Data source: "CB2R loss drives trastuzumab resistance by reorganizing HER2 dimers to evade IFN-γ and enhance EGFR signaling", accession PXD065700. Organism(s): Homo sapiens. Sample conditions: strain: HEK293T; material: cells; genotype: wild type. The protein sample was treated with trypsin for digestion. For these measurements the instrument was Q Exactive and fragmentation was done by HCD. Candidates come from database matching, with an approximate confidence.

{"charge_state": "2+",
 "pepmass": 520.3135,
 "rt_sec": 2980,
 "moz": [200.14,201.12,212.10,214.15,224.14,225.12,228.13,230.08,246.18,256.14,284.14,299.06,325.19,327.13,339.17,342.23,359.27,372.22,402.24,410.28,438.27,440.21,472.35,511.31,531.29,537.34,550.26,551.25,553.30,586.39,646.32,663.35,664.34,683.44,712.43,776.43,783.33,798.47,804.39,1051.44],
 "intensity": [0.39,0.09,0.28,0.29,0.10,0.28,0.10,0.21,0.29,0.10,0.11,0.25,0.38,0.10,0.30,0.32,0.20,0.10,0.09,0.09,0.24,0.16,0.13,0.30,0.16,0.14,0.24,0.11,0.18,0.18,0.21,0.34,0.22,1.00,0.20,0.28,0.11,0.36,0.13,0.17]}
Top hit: QLDPNLLVK
Match confidence: very high, 99%
Next best: -
Modifications: none
Calculated monoisotopic mass: 1038.6073 Da
Explained intensity: 72%
Protein match: Trinucleotide repeat-containing gene 6A protein (TNRC6A, Q8NDV7)
Species: Homo sapiens
Precursor neutral mass: 1038.612 Da
Order taken from the database: Q1-L2, V8-K9
Assigned peaks: y2 = 246.18 | y3 = 359.27 | y4 = 472.35 | y5 = 586.39 | y6 = 683.44 | y6^2 = 342.23 | y7 = 798.47 | b2-H2O = 224.14 | b2-NH3 = 225.12 | b3-H2O = 339.17 | b5-H2O = 550.26 | b6-H2O = 663.35 | b7-H2O = 776.43 | a2 = 214.15 | prec-H2O^2 = 511.31 | internal NL-CO = 200.14 | internal PN = 212.10 | internal NL = 228.13 | internal PNL = 325.19 | internal DPN = 327.13 | internal PNLL = 438.27 | internal LDPN = 440.21 | internal PNLLV = 537.34